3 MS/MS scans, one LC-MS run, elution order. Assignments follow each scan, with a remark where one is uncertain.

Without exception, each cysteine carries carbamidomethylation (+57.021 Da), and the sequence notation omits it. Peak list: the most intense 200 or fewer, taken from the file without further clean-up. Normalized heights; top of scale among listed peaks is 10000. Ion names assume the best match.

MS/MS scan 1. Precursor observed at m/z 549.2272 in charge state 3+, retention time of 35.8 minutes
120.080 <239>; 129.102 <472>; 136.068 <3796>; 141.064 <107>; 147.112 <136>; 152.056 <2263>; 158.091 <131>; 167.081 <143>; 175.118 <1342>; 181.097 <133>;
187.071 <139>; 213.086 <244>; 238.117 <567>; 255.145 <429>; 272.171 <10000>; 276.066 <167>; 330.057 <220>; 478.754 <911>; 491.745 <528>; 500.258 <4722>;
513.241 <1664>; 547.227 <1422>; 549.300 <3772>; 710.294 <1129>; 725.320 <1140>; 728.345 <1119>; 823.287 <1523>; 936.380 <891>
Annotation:
272.171,y2
513.241,b5-H3PO4
823.287,b7
547.227,y4
175.118,y1
725.320,b7-H3PO4
710.294,y5
936.380,b8
255.145,y2-NH3
213.086,internal PD
276.066,internal CD
158.091,y1-NH3
141.064,b2-H3PO4
Peptide: AS[Phospho]RSEPDLYCDPR (confidence 75%) / ASRS[Phospho]EPDLYCDPR (confidence 20%)

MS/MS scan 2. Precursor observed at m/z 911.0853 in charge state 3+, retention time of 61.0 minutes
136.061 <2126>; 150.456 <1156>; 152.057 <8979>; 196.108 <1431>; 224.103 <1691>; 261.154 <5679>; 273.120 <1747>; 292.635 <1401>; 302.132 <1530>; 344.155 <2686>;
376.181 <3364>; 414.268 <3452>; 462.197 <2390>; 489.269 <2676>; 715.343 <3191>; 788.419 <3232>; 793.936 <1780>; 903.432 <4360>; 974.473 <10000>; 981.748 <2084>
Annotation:
974.473,y9
261.154,y2
903.432,y8
376.181,y3
788.419,y7
715.343,y14++
344.155,b4
489.269,y4
273.120,b3
302.132,internal TAE
Peptide: TGNAYLTAELST[Phospho]PDGSVADGEILDNK (confidence 45%) / TGNAYLTAELS[Phospho]TPDGSVADGEILDNK (confidence 25%) / TGNAYLT[Phospho]AELSTPDGSVADGEILDNK (confidence 15%)

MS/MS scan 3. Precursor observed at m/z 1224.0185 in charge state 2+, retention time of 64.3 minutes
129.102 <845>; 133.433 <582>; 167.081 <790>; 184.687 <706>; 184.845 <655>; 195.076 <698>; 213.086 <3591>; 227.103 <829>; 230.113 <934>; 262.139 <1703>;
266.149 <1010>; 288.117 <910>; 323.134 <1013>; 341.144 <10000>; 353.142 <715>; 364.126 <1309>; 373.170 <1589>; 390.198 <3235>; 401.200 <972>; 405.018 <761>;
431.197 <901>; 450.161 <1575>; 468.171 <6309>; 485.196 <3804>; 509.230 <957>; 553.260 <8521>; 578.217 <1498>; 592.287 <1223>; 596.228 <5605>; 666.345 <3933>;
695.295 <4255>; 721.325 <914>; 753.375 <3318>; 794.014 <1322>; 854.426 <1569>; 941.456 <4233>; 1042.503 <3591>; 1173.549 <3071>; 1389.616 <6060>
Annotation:
341.144,internal PDQ
553.260,y4
468.171,b5
1389.616,y12
596.228,b6
695.295,b7
941.456,y8
666.345,y5
213.086,internal PD
1042.503,y9
753.375,y6
390.198,y3
1173.549,y10
262.139,y2
373.170,y3-NH3
450.161,b5-H2O
854.426,y7
578.217,b6-H2O
364.126,internal VS[Phospho]P
129.102,y1-H2O
353.142,b4
Peptide: [Gln->pyro-Glu]-QGSPDQVS[Phospho]PVSEMTSTSLYQDK (confidence 98%)
Modifications: cyclisation to pyroglutamate on the N-terminus and phosphorylation on S8
Bonds covered: 14 of 21

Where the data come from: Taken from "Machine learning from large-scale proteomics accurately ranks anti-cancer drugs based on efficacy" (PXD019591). The sample comes from Homo sapiens. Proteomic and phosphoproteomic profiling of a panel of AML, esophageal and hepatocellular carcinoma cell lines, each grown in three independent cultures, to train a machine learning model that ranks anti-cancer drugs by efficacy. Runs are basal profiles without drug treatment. The sample: material: cancer cell line. Enzymatic digestion was performed using trypsin. Acquired on Q Exactive Plus.